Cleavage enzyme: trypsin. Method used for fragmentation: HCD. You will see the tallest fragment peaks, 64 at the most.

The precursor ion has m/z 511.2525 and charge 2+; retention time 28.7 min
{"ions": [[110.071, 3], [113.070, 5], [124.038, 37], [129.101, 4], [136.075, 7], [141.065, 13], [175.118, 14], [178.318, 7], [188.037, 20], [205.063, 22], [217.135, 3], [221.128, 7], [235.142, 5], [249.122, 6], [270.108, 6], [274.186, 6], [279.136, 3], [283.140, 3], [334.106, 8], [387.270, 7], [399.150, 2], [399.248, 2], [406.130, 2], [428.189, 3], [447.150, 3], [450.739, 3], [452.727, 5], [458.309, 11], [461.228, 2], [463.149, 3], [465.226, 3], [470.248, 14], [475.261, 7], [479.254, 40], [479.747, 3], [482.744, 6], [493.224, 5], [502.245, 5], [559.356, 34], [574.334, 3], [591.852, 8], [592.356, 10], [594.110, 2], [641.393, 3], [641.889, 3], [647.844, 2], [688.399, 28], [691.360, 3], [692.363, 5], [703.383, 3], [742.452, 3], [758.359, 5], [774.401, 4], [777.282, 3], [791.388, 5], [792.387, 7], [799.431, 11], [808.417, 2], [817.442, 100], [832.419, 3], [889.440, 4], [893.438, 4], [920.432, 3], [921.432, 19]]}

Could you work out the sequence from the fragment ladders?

Since the precursor at m/z 511.2525 has charge 2+, its neutral mass is 1020.490 Da.

y-ion series, C-terminus onward, starting at 19.018 (water plus a proton):
y1 175.118: +156.100 = R
y2 274.186: +99.068 = V
y3 387.270: +113.084 = L/I
y4 458.309: +71.039 = A
y5 559.356: +101.047 = T
y6 688.399: +129.043 = E
y7 817.442: +129.043 = E
MH+ exceeds the last y ion by 204.06, corresponding to a gap that fits G + M(+15.99) (order open)

b ions, from the N-terminus, starting at a proton (1.007):
b2 205.063: +204.056 = a gap that fits G + M(+15.99) (order open)
b3 334.106: +129.043 = E
b4 463.149: +129.043 = E

That gives [gap 204.056]EETALVR; these steps do not settle the rest. Mass does not tell L from I, so L stands for either.

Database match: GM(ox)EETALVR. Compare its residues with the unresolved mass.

Gap 204.056 -> GM(ox) (204.057)
Total: 1020.491 Da calculated, 1020.490 Da from the precursor.

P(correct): 0.99
Peaks accounted for: 175.118 y1 | 274.186 y2 | 387.270 y3 | 458.309 y4 | 559.356 y5 | 688.399 y6 | 817.442 y7 | 482.744 y8++ | 205.063 b2 | 334.106 b3 | 463.149 b4 | 799.431 y7-H2O | 141.065 b2-CH4SO | 270.108 b3-CH4SO | 399.150 b4-CH4SO | 479.254 prec-CH4SO++ | 502.245 prec-H2O++ | 406.130 int M(ox)EE